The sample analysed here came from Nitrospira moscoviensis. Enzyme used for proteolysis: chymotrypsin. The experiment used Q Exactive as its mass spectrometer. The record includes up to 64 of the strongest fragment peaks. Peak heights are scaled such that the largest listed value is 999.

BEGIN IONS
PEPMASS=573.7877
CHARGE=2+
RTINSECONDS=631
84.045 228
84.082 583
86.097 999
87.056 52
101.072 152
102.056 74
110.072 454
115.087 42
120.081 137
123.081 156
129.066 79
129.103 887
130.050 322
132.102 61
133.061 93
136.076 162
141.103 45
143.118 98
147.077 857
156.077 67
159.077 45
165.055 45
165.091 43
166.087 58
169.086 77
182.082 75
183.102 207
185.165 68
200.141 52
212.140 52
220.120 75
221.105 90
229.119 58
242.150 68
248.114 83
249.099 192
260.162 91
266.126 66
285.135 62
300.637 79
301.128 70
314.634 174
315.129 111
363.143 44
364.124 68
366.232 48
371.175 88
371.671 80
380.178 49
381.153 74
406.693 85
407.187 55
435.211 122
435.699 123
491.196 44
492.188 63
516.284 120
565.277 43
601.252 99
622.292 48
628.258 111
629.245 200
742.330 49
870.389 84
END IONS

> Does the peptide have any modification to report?
No, nothing to report.

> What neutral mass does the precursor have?
It is 1145.561 Da, since (m/z − 1.00728) × 2 gives that value.

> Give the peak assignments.
147.08 → y1
260.16 → y2
266.13 → b2
381.15 → b3
380.18 → b7^2
129.07 → y1-H2O
130.05 → y1-NH3
242.15 → y2-H2O
248.11 → b2-H2O
249.10 → b2-NH3
363.14 → b3-H2O
364.12 → b3-NH3
491.20 → b5-H2O
492.19 → b5-NH3
628.26 → b6-H2O
629.25 → b6-NH3
314.63 → b6-H2O^2
315.13 → b6-NH3^2
742.33 → b7-NH3
371.18 → b7-H2O^2
371.67 → b7-NH3^2
406.69 → b8-H2O^2
407.19 → b8-NH3^2
870.39 → b9-NH3
435.70 → b9-NH3^2
101.07 → a1
565.28 → precursor-NH3^2
84.05 → imm(Q-NH3)
86.10 → imm(L/I)
110.07 → imm(H)

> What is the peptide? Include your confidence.
QHDAGHLAGLQ
Match confidence: 99%

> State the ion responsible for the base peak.
m/z 86.097 is assigned as imm(L/I), that is, the immonium ion of leucine or isoleucine.

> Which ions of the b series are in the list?
b2, b3 and b7.

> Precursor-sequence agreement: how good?
Calc. m/z 573.7862, error +2.7 ppm.